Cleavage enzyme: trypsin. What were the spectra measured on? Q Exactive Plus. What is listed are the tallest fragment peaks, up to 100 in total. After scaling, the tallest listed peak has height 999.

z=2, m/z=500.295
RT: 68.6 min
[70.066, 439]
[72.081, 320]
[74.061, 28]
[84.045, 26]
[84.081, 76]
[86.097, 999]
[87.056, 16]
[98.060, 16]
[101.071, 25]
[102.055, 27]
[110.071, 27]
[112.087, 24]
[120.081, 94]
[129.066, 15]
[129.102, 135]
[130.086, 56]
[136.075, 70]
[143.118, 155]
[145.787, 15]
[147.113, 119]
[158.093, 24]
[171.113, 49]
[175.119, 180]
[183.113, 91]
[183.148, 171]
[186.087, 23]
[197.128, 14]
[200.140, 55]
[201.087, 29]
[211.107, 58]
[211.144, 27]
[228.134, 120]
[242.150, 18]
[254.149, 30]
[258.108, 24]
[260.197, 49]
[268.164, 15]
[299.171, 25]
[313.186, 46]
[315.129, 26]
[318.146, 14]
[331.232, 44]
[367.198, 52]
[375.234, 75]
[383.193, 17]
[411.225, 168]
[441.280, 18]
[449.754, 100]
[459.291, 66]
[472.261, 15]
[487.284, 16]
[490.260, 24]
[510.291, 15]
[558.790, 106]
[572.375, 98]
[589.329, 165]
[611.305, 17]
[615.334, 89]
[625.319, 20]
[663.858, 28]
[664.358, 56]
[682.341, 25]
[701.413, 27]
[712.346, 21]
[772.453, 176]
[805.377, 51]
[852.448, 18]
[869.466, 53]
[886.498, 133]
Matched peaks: 84.045 immonium E-18, 84.081 immonium K-17, 86.097 immonium L/I, 87.056 immonium N, 101.071 immonium Q, 102.055 immonium E, 129.102 y1-18, 130.086 y1-17, 147.113 y1, 200.140 a2, 211.107 b2-17, 228.134 b2, 260.197 y2, 299.171 b3, 313.186 internal-IQA, 315.129 internal-NAE, 331.232 y3, 441.280 y4-18, 459.291 y4, 572.375 y5, 701.413 y6, 772.453 y7, 869.466 y8-17, 886.498 y8
Putative peptide: INAEIQALK (confident, 99%)
PTMs: none
Calculated mass: 998.5760 Da
Matched intensity: 45%
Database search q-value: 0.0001